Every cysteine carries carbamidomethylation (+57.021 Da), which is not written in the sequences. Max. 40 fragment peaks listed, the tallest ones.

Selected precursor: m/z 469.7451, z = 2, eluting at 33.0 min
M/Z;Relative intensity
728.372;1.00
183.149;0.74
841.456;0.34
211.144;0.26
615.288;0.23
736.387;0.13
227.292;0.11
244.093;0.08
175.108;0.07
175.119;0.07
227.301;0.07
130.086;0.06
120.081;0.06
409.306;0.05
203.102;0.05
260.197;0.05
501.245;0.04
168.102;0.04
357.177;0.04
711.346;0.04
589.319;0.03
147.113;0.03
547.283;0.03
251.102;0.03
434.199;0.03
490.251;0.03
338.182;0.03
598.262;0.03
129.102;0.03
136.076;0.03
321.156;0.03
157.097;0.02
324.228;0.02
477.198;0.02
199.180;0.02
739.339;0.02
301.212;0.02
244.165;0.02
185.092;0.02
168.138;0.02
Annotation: 120.081: imm F; 129.102: y1-H2O; 130.086: y1-NH3; 147.113: y1; 175.108: a2; 185.092: b2-H2O; 203.102: b2; 260.197: y2; 490.251: y4; 589.319: y5; 736.387: y6
Rank 1: TTFVDDIK
Confidence: 0.90
Modifications: none | Elemental formula: C42H67N9O15 | Mass error: -0.0 ppm | Intensity explained: 14% | Bond coverage: 5 of 7 | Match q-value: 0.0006 | From protein: Complement component C9 (C9, P02748) | Organism: Homo sapiens | Observed mass: 937.476 Da | Peptide ends: one end was not made by the enzyme

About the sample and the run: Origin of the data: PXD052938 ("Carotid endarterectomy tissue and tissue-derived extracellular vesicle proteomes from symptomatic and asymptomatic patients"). organism=Homo sapiens. Tissue was pulverised and extracted in RIPA buffer. EVs were isolated by collagenase digestion, size exclusion chromatography and density gradient ultracentrifugation. Digestion used the PreOmics iST kit (Lys-C/trypsin). Label-free LC-MS/MS was run on an Orbitrap Exploris 480. Enzyme: trypsin. Precursors were fragmented using HCD; instrument: Orbitrap Exploris 480.